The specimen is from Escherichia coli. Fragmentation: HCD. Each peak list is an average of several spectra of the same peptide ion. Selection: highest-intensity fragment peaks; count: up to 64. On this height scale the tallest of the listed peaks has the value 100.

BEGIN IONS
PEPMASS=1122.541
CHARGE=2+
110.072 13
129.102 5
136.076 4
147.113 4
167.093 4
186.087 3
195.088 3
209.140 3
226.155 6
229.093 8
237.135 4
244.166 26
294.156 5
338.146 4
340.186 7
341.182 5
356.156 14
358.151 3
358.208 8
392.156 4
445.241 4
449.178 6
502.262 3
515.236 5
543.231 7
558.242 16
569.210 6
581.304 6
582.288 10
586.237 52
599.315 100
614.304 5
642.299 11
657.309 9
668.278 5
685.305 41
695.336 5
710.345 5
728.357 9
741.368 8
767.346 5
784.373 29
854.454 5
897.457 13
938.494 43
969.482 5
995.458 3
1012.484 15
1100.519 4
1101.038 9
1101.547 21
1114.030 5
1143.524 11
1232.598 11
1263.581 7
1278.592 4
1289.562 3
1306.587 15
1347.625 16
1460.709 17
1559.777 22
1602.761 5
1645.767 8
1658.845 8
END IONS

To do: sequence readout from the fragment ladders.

Precursor at m/z 1122.541 and 2+, hence neutral mass 2243.067 Da.

y ladder (C-terminus first), start = water + proton (19.018):
y1 147.113: +128.095 = K
y2 244.166: +97.053 = P
y3 358.208: +114.042 = N
y4 445.241: +87.033 = S
y5 502.262: +57.021 = G
y6 599.315: +97.053 = P
y7 728.357: +129.042 = E
y9 938.494: +210.137 = a gap, perhaps L/I + P
y10 1101.547: +163.053 = Y
y11 1232.598: +131.051 = M
y12 1347.625: +115.027 = D
y13 1460.709: +113.084 = L/I
y14 1559.777: +99.068 = V
y15 1658.845: +99.068 = V
How far from the last y ion to MH+? 585.23 = a stretch that the mass alone does not identify

From a start of one proton (1.007), the b ions read from the N-terminal end:
b2 229.093: +228.086 = a gap, perhaps M + P, or N + N
b3 392.156: +163.063 = Y
b4 449.178: +57.022 = G
b5 586.237: +137.059 = H
b6 685.305: +99.068 = V
b7 784.373: +99.068 = V
b8 897.457: +113.084 = L/I
b9 1012.484: +115.027 = D
b10 1143.524: +131.040 = M
b11 1306.587: +163.063 = Y
b 1645.767: +339.180 = a stretch that the mass alone does not identify

From these steps alone: (228.086 Da)YGHVVLDMY(210.137 Da)EPGSNPK. Any L could be I.

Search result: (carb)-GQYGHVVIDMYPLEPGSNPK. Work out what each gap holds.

228.086 Da is (carb)-GQ, whose residues add up to 228.086.
210.137 Da is PL, whose residues add up to 210.137.
The peptide's calculated mass is 2243.068 Da.

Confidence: near certain
Peak annotations:
* 599.315 = y6
* 586.237 = b5
* 938.494 = y9
* 685.305 = b6
* 784.373 = b7
* 244.166 = y2
* 1559.777 = y14
* 1101.547 = y10
* 1460.709 = y13
* 1347.625 = y12
* 558.242 = a5
* 1306.587 = b11
* 1012.484 = b9
* 356.156 = internal PGSN
* 110.072 = imm. H
* 897.457 = b8
* 1232.598 = y11
* 1143.524 = b10
* 582.288 = y6-NH3
* 728.357 = y7
* 657.309 = a6
* 229.093 = b2
* 1658.845 = y15
* 1645.767 = b14
* 358.208 = y3
* 340.186 = internal PLE
* 581.304 = y6-H2O
* 226.155 = y2-H2O
* 569.210 = b5-NH3
* 449.178 = b4
* 668.278 = b6-NH3
* 710.345 = y7-H2O
* 294.156 = internal GHV
* 341.182 = y3-NH3
* 1114.030 = precursor-NH3²⁺
* 129.102 = y1-H2O
* 767.346 = b7-NH3
* 237.135 = internal HV
* 392.156 = b3
* 147.113 = y1
* 136.076 = imm. Y
* 1278.592 = a11
* 445.241 = y4
* 167.093 = internal GH-CO
* 1289.562 = b11-NH3
* 995.458 = b9-NH3
* 502.262 = y5
* 195.088 = internal GH
* 209.140 = internal HV-CO
* 358.151 = internal YGH